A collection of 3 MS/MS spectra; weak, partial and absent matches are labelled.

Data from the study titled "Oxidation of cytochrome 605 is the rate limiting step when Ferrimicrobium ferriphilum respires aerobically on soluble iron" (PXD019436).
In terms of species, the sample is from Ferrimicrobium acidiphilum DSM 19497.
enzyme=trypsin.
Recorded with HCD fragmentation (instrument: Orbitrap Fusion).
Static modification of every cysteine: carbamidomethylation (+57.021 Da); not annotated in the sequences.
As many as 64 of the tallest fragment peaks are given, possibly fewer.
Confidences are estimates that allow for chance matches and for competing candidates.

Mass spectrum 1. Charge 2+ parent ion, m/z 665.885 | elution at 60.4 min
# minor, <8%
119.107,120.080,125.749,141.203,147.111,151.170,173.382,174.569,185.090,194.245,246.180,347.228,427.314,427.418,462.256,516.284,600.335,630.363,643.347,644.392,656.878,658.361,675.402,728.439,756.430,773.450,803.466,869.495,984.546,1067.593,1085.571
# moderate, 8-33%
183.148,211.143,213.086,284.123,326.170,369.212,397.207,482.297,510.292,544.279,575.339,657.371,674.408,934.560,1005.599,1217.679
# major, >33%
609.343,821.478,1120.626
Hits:
1) LPDALFVIDTVK | 99%
Ions assigned: 120.080 (imm F) | 147.111 (y1+) | 183.148 (a2+) | 211.143 (b2+) | 213.086 (int PD) | 246.180 (y2+) | 284.123 (int PDA) | 326.170 (b3+) | 347.228 (y3+) | 369.212 (a4+) | 397.207 (b4+) | 462.256 (y4+) | 482.297 (a5+) | 510.292 (b5+) | 544.279 (int PDALF) | 575.339 (y5+) | 600.335 (y11-H2O++) | 609.343 (y11++) | 643.347 (int PDALFV) | 656.878 (parent-H2O++) | 674.408 (y6+) | 756.430 (b7+) | 803.466 (y7-H2O+) | 821.478 (y7+) | 934.560 (y8+) | 984.546 (b9+) | 1005.599 (y9+) | 1120.626 (y10+) | 1217.679 (y11+)

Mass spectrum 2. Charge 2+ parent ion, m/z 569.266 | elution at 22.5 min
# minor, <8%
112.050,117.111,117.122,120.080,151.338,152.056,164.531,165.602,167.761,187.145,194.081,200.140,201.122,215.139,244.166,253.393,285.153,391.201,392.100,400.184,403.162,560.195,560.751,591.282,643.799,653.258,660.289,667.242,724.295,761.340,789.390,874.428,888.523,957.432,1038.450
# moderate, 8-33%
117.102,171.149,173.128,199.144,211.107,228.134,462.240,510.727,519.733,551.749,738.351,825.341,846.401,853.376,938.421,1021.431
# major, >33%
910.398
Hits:
1) VQGDFEAM[+15.9949]PK | 99%
Ions assigned: 120.080 (imm F) | 200.140 (a2+) | 211.107 (b2-NH3+) | 228.134 (b2+) | 244.166 (y2+) | 285.153 (b3+) | 391.201 (y3+) | 400.184 (b4+) | 462.240 (y4+) | 510.727 (y9-H2O++) | 519.733 (y9++) | 560.751 (parent-NH3++) | 591.282 (y5+) | 738.351 (y6+) | 846.401 (y8-CH4SO+) | 853.376 (y7+) | 910.398 (y8+) | 1021.431 (y9-NH3+) | 1038.450 (y9+)

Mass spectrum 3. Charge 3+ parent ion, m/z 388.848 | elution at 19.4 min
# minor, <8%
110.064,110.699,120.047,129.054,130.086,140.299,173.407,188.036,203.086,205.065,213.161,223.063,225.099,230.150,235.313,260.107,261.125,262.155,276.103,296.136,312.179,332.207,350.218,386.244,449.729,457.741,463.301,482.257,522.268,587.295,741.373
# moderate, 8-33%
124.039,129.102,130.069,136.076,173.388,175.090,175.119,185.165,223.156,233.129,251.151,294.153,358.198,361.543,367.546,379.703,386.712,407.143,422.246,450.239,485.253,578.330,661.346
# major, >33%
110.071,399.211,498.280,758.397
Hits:
1) MAGM[+15.9949]PYVSHR | 80%
2) M[+15.9949]AGMPYVSHR | 15%
The fragments leave the site open.
Ions assigned (top candidate): 110.071 (imm H) | 136.076 (imm Y) | 175.090 (a2+) | 175.119 (y1+) | 203.086 (b2+) | 205.065 (int GM[+15.9949]) | 225.099 (int SH) | 233.129 (int PY-CO) | 260.107 (b3+) | 261.125 (int PY) | 276.103 (int AGM[+15.9949]) | 312.179 (y2+) | 379.703 (y6++) | 399.211 (y3+) | 407.143 (b4+) | 498.280 (y4+) | 661.346 (y5+) | 741.373 (y6-NH3+) | 758.397 (y6+)
Probably co-isolated: HLVLDHGVM[+15.9949]K (3+, m/z 388.88): 251.151 (b2+) | 350.218 (b3+) | 450.239 (y4+) | 463.301 (b4+) | 578.330 (b5+) | 587.295 (y5+)